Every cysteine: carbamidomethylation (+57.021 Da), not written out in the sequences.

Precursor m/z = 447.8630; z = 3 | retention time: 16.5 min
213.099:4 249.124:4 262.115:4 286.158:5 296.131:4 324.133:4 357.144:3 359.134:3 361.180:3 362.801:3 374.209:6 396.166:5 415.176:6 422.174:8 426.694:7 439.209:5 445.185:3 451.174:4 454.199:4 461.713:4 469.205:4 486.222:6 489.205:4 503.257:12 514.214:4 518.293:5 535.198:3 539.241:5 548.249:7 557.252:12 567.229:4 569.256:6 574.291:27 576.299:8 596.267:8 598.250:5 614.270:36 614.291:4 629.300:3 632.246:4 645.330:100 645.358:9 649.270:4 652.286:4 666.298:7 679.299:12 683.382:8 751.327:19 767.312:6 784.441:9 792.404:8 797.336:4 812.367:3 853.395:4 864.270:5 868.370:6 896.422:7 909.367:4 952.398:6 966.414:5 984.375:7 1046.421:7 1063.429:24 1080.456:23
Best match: GGFNNTHGAAMAGH 0.99
Theoretical neutral mass: 1340.5680 Da
Precursor mass error: -0.6 ppm
Intensity explained: 28%
Backbone bonds with an ion: 9 of 13
Taxon: Caulobacter vibrioides
Neutral mass: 1340.567 Da
Termini: one end was not made by the enzyme
Peak identities:
213.099  y2
415.176  y4
486.222  y5
557.252  y6
614.270  y7
751.327  y8
426.694  y9^2
966.414  y10
1080.456  y11
262.115  b3
1063.429  y11-17
359.134  b4-17
767.312  b8-18

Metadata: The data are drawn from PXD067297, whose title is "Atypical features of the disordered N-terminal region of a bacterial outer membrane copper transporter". organism=Caulobacter vibrioides NA1000. Recorded for this sample: strain: NA1000; medium: PYE. The sample was digested using trypsin. Measurements were performed with timsTOF Pro as the instrument.